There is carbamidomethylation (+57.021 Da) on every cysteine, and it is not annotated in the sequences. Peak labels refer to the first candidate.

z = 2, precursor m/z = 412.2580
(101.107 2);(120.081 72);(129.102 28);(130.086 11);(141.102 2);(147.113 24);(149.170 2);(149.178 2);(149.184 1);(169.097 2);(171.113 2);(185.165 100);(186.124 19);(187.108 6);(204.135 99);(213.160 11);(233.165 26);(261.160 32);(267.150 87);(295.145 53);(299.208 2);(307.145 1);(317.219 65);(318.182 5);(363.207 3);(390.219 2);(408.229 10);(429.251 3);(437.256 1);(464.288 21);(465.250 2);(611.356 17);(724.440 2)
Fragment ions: 147.113 y1, 204.135 y2, 317.219 y3, 464.288 y4, 611.356 y5, 724.440 y6, 213.160 b2, 129.102 y1-H2O, 130.086 y1-NH3, 186.124 y2-H2O, 187.108 y2-NH3, 299.208 y3-H2O, 185.165 a2, 171.113 int. LG, 233.165 int. IF-CO, 261.160 int. IF, 267.150 int. FF-CO, 295.145 int. FF, 318.182 int. FLG, 408.229 int. IFF, 465.250 int. FFLG, 101.107 K immonium, 120.081 F immonium
Leading candidate: VIFFLGK (very high)
Modified residues: none
Formula: C43H66N8O8
Monoisotopic mass: 822.5004 Da
Precursor error: +1.3 ppm
Bonds covered: 6 of 6
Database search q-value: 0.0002
Organism: Fusobacterium nucleatum
Observed mass: 822.501 Da

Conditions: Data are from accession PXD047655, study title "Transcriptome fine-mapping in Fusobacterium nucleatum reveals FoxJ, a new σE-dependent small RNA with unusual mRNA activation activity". Source organism: Fusobacterium nucleatum subsp. nucleatum ATCC 23726. Experimental condition: strain: ATCC 23726; material: cells; genome: NZ_CP028109.1. Proteolytic enzyme: trypsin. Tandem mass spectra were obtained on Orbitrap Fusion by means of HCD fragmentation.